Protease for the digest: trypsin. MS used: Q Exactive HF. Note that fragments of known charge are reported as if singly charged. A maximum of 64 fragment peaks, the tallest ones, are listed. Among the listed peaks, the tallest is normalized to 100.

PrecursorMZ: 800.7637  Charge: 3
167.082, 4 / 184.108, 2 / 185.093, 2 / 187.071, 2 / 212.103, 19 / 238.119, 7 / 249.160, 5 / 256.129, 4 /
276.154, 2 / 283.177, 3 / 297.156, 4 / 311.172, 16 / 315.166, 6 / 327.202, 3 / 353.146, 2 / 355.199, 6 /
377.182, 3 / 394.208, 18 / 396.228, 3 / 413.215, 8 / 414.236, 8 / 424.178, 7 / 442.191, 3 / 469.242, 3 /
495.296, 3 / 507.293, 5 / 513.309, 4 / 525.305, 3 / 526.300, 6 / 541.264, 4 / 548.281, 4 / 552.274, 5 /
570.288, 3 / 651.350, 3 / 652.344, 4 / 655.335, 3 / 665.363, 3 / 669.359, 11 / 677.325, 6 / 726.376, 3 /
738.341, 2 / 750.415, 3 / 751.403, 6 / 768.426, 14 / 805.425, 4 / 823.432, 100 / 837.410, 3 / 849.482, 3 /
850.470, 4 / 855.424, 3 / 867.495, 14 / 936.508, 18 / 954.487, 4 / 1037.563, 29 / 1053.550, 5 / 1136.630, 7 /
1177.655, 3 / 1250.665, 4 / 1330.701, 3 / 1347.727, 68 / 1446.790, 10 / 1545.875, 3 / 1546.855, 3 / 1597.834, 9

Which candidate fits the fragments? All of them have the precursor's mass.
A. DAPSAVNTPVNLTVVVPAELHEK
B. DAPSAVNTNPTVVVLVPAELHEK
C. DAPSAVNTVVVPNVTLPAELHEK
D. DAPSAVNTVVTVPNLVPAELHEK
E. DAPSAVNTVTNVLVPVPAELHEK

Result: C, DAPSAVNTVVVPNVTLPAELHEK. Ion matches (b and y): 9 for A, 9 for B, 19 for C, 13 for D and 11 for E.

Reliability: 99%
What each peak is: 276.154 (y2 +EK), 413.215 (y3 +H), 526.300 (y4 +L), 655.335 (y5 +E), 726.376 (y6 +A), 823.432 (y7 +P), 936.508 (y8 +L), 1037.563 (y9 +T), 1136.630 (y10 +V), 1250.665 (y11 +N), 1347.727 (y12 +P), 1446.790 (y13 +V), 1545.875 (y14 +V), 187.071 (b2 +DA), 442.191 (b5 +PSA), 541.264 (b6 +V), 855.424 (b9 +NTV), 954.487 (b10 +V), 1053.550 (b11 +V), 805.425 (y7-H2O), 1330.701 (y12-NH3), 665.363 (y12-H2O²⁺), 353.146 (b4-H2O), 424.178 (b5-H2O), 738.341 (b8-H2O), 837.410 (b9-H2O), 256.129 (a3), 167.082 (int. PS-H2O), 184.108 (int. PN-CO), 185.093 (int. PS), 212.103 (int. PN), 297.156 (int. VNT-H2O), 311.172 (int. VPN), 315.166 (int. VNT), 355.199 (int. PSAV), 414.236 (int. VNTV), 469.242 (int. PSAVN), 525.305 (int. PNVTL), 548.281 (int. PAELH), 570.288 (int. PSAVNT), 677.325 (int. PAELHE)